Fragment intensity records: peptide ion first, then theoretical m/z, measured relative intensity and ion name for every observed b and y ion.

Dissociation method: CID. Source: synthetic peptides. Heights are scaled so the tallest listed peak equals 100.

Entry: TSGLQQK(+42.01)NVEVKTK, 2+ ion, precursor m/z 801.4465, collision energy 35
mz[246.108] = 3 b3
mz[248.160] = 12 y2
mz[359.193] = 9 b4
mz[376.255] = 29 y3
mz[450.233] = 1 b8++
mz[475.324] = 36 y4
mz[487.251] = 8 b5
mz[494.295] = 2 y8++
mz[558.325] = 1 y9++
mz[564.288] = 1 b10++
mz[604.366] = 40 y5
mz[613.822] = 34 b11++
mz[615.310] = 8 b6
mz[622.354] = 18 y10++
mz[677.870] = 1 b12++
mz[678.896] = 15 y11++
mz[703.435] = 14 y6
mz[707.407] = 100 y12++
mz[728.394] = 10 b13++
mz[750.923] = 14 y13++
mz[785.415] = 15 b7
mz[817.478] = 35 y7
mz[899.458] = 6 b8
mz[987.583] = 45 y8
mz[998.527] = 19 b9
mz[1115.642] = 45 y9
mz[1127.569] = 19 b10
mz[1226.638] = 38 b11
mz[1243.700] = 22 y10
mz[1354.733] = 6 b12
mz[1356.785] = 2 y11
mz[1413.806] = 2 y12
mz[1455.780] = 5 b13

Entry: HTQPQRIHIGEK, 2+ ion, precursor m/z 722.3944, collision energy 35
mz[239.114] = 8 b2
mz[276.155] = 8 y2
mz[333.177] = 20 y3
mz[367.172] = 4 b3
mz[446.261] = 20 y4
mz[490.785] = 8 y8++
mz[499.768] = 8 b8++
mz[539.312] = 4 y9++
mz[556.310] = 12 b9++
mz[583.320] = 16 y5
mz[584.820] = 20 b10++
mz[592.284] = 8 b5
mz[649.342] = 100 b11++
mz[653.865] = 28 y11++
mz[696.404] = 28 y6
mz[852.505] = 4 y7
mz[861.469] = 20 b7
mz[980.564] = 4 y8
mz[998.528] = 28 b8
mz[1077.616] = 52 y9
mz[1111.612] = 20 b9
mz[1168.633] = 8 b10
mz[1205.675] = 12 y10

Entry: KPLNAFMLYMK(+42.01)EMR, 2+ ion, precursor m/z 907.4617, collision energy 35
mz[306.159] = 12 y2
mz[339.239] = 5 b3
mz[401.718] = 3 b7++
mz[435.202] = 7 y3
mz[453.282] = 2 b4
mz[458.260] = 1 b8++
mz[506.751] = 7 y7++
mz[524.319] = 10 b5
mz[539.791] = 1 b9++
mz[572.272] = 3 y8++
mz[605.308] = 15 y4
mz[645.806] = 1 y9++
mz[671.388] = 14 b6
mz[681.324] = 8 y10++
mz[690.364] = 2 b11++
mz[736.348] = 29 y5
mz[794.888] = 9 y12++
mz[802.428] = 12 b7
mz[820.406] = 2 b13++
mz[843.414] = 41 y13++
mz[899.411] = 100 y6
mz[915.512] = 8 b8
mz[1012.495] = 46 y7
mz[1078.575] = 11 b9
mz[1143.536] = 68 y8
mz[1209.616] = 7 b10
mz[1290.604] = 79 y9
mz[1361.641] = 35 y10
mz[1379.721] = 6 b11
mz[1475.684] = 76 y11
mz[1508.764] = 12 b12
mz[1588.768] = 24 y12
mz[1639.804] = 7 b13
mz[1685.821] = 21 y13

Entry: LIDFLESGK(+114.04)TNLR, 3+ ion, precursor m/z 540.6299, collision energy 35
mz[227.175] = 6 b2
mz[342.202] = 1 b3
mz[402.246] = 1 y3
mz[445.246] = 3 y7++
mz[489.271] = 1 b4
mz[503.294] = 4 y4
mz[509.767] = 2 y8++
mz[566.309] = 4 y9++
mz[639.844] = 8 y10++
mz[697.357] = 100 y11++
mz[731.397] = 1 b6
mz[745.432] = 1 y5
mz[753.899] = 5 y12++
mz[802.453] = 1 y6
mz[889.485] = 2 y7

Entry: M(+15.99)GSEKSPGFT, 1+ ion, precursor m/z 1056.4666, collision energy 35
mz[421.139] = 19 b4
mz[508.240] = 8 y5
mz[549.234] = 22 b5
mz[636.266] = 100 b6
mz[733.319] = 4 b7
mz[765.378] = 4 y7
mz[790.340] = 4 b8
mz[852.410] = 4 y8
mz[909.431] = 3 y9
mz[937.408] = 54 b9

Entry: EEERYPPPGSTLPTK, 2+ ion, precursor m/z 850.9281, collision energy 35
mz[248.160] = 3 y2
mz[345.213] = 66 y3
mz[352.203] = 1 y7++
mz[388.135] = 4 b3
mz[400.729] = 3 y8++
mz[449.256] = 3 y9++
mz[451.206] = 2 b7++
mz[458.297] = 14 y4
mz[497.782] = 5 y10++
mz[499.733] = 3 b8++
mz[528.243] = 5 b9++
mz[544.236] = 23 b4
mz[559.345] = 7 y5
mz[571.759] = 7 b10++
mz[622.283] = 4 b11++
mz[646.377] = 11 y6
mz[657.364] = 24 y12++
mz[678.825] = 16 b12++
mz[703.398] = 7 y7
mz[707.299] = 41 b5
mz[721.886] = 68 y13++
mz[727.352] = 4 b13++
mz[777.875] = 7 b14++
mz[786.407] = 50 y14++
mz[800.451] = 11 y8
mz[804.352] = 17 b6
mz[897.504] = 27 y9
mz[901.405] = 10 b7
mz[994.557] = 66 y10
mz[998.458] = 30 b8
mz[1055.479] = 6 b9
mz[1142.511] = 7 b10
mz[1157.620] = 13 y11
mz[1243.559] = 12 b11
mz[1313.721] = 6 y12
mz[1356.643] = 100 b12
mz[1442.764] = 3 y13
mz[1554.743] = 7 b14

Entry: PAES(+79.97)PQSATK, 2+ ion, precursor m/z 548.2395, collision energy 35
mz[169.097] = 5 b2
mz[248.160] = 3 y2
mz[298.140] = 5 b3
mz[319.198] = 5 y3
mz[406.230] = 13 y4
mz[464.195] = 2 y8++
mz[465.138] = 6 b4
mz[499.713] = 100 y9++
mz[534.288] = 18 y5
mz[631.341] = 30 y6
mz[690.249] = 9 b6
mz[777.281] = 1 b7
mz[798.339] = 2 y7
mz[927.382] = 4 y8
mz[949.366] = 2 b9
mz[998.419] = 4 y9

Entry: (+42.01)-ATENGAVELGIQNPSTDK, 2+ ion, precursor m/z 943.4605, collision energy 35
mz[344.145] = 3 b3
mz[363.187] = 2 y3
mz[450.219] = 1 y4
mz[480.243] = 4 y9++
mz[515.210] = 4 b5
mz[536.785] = 4 y10++
mz[547.272] = 35 y5
mz[586.247] = 8 b6
mz[601.307] = 2 y11++
mz[650.841] = 3 y12++
mz[661.315] = 55 y6
mz[685.315] = 6 b7
mz[686.359] = 47 y13++
mz[714.870] = 6 y14++
mz[771.892] = 10 y15++
mz[789.374] = 49 y7
mz[814.358] = 9 b8
mz[836.413] = 4 y16++
mz[902.458] = 27 y8
mz[927.442] = 8 b9
mz[959.479] = 88 y9
mz[984.463] = 4 b10
mz[1072.563] = 60 y10
mz[1097.547] = 8 b11
mz[1201.606] = 100 y11
mz[1225.606] = 2 b12
mz[1300.674] = 32 y12
mz[1339.649] = 3 b13
mz[1371.711] = 7 y13
mz[1428.733] = 2 y14
mz[1542.776] = 1 y15
mz[1624.781] = 2 b16